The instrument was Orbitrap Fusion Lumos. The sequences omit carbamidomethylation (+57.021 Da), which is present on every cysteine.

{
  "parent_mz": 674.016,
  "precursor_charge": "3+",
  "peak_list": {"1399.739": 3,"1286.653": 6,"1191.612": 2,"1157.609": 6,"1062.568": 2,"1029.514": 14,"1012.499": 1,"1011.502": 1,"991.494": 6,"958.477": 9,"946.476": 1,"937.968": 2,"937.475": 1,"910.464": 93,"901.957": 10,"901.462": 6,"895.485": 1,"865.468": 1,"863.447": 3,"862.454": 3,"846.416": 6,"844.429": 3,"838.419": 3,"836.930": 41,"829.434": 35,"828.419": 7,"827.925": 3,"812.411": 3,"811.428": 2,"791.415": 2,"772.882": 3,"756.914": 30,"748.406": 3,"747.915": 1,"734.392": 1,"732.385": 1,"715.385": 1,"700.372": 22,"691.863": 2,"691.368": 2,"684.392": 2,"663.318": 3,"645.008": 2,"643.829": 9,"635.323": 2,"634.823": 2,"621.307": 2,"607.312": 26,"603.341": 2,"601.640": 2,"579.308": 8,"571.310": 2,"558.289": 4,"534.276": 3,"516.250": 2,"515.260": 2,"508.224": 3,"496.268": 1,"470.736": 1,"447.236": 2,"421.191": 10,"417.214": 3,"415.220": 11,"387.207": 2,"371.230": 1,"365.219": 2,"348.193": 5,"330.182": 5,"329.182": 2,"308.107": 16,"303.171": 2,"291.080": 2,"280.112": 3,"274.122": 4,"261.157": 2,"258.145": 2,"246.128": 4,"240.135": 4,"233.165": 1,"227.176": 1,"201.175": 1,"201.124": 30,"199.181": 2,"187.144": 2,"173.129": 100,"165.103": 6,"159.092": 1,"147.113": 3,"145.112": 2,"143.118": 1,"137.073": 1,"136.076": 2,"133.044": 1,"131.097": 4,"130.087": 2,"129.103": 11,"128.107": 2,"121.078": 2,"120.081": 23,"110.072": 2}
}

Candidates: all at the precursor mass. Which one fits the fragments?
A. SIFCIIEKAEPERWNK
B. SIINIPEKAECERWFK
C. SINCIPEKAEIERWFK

Best fit: A
The matched b and y ions number 28 for A, 4 for B and 4 for C.

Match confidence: 0.99
Fragment ions:
- immonium F, 120.081
- y1-18, 129.103
- y1-17, 130.087
- immonium C(cam), 133.044
- y1, 147.113
- immonium W, 159.092
- a2, 173.129
- int(II-28), 199.181
- b2, 201.124
- int(II), 227.176
- int(EK-18), 240.135
- int(CI-28), 246.128
- int(EK), 258.145
- y2, 261.157
- int(CI), 274.122
- int(FC-28), 280.112
- int(FC), 308.107
- int(EKA), 329.182
- b3-18, 330.182
- b3, 348.193
- int(IEK), 371.230
- int(CII), 387.207
- y6^2, 415.220
- int(IFC), 421.191
- y3, 447.236
- y7-18^2, 470.736
- b8^2, 496.268
- b4, 508.224
- y8^2, 515.260
- int(CIIE), 516.250
- int(IFCI), 534.276
- y13^3, 558.289
- y9^2, 579.308
- y4, 603.341
- y14^3, 607.312
- b5, 621.307
- y10-18^2, 634.823
- y10-17^2, 635.323
- y10^2, 643.829
- y15^3, 645.008
- y11-18^2, 691.368
- y11-17^2, 691.863
- y11^2, 700.372
- y5, 732.385
- b6, 734.392
- y12-18^2, 747.915
- y12-17^2, 748.406
- y12^2, 756.914
- y6-18, 811.428
- y6-17, 812.411
- y13-18^2, 827.925
- y13-17^2, 828.419
- y6, 829.434
- y13^2, 836.930
- y14-18^2, 901.462
- y14-17^2, 901.957
- y14^2, 910.464
- b15^2, 937.475
- b15^2+i, 937.968
- y7, 958.477
- y8-18, 1011.502
- y8-18+i, 1012.499
- y8, 1029.514
- b9, 1062.568
- y9, 1157.609
- b10, 1191.612
- y10, 1286.653
- y11, 1399.739